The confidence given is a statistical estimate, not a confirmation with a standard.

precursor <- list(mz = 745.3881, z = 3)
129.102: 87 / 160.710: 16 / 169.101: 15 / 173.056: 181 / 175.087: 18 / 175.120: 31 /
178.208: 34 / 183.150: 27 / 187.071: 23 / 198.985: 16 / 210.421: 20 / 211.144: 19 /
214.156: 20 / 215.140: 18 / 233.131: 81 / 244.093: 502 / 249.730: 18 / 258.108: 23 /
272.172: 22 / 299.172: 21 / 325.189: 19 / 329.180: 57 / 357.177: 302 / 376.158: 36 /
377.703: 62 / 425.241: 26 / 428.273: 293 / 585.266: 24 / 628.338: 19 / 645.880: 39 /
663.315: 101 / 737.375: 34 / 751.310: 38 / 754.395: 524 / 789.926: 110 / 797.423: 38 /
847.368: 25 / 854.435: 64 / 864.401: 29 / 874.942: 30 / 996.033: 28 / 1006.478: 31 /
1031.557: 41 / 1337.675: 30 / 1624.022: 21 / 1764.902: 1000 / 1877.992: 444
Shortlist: {"[Carbamyl]-EALLGEAQAGAVIVDPNDPRR": 0.90}
Molecular formula: C94H156N30O33
Calculated monoisotopic mass: 2233.1451 Da
Precursor error: -1.2 ppm
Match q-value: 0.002
Fragment matches: 173.056: b1; 175.120: y1; 187.071: int(GE); 244.093: b2; 258.108: int(GEA); 299.172: int(AGAV); 329.180: y5^2+; 357.177: b3; 377.703: y6^2+; 425.241: int(IVDP); 428.273: y3; 737.375: y6-17; 754.395: y6; 789.926: y15^2+; 854.435: y16^2+; 996.033: y19^2+; 1031.557: y20^2+; 1764.902: y17; 1877.992: y18

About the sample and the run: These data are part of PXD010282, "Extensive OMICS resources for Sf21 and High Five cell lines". The study covers Spodoptera frugiperda and Trichoplusia ni. Conditions of this sample: strain: High Five; material: cells; extract: tryptic peptides, high pH reversed-phase prefractionated; method: MaxQuant Andromeda peak list, HCD FTMS. The sample was digested using trypsin. These are deconvoluted peaks, so an ion of higher charge, the precursor included, can appear at its 1+ m/z.